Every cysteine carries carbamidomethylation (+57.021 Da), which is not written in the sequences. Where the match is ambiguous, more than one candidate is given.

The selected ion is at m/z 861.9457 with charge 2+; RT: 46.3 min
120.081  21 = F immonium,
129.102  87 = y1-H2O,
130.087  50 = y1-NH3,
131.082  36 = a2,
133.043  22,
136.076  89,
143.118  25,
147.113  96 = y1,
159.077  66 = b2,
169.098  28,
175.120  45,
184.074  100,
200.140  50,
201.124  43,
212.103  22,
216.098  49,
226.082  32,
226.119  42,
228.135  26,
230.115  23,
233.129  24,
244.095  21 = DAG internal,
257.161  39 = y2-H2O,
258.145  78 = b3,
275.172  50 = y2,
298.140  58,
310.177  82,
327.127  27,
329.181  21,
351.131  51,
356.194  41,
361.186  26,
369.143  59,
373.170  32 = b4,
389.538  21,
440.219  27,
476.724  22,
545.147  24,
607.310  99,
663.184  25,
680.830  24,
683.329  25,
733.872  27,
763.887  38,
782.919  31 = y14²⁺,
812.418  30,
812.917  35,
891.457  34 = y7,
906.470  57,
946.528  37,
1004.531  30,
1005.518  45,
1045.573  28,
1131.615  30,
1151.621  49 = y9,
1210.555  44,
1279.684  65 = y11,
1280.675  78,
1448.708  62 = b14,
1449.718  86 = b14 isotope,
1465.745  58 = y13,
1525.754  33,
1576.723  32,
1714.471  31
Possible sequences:
- SAVDAGAFIRPTFDQK | secure
Monoisotopic mass: 1721.8737 Da | Precursor error: +1.8 ppm | Bonds covered: 8 of 15 | Observed mass: 1721.877 Da | Order not shown by the fragments: S1-A2, G6-A7, F8-I9, R10-D14

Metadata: The digesting enzyme was trypsin. These are HCD spectra.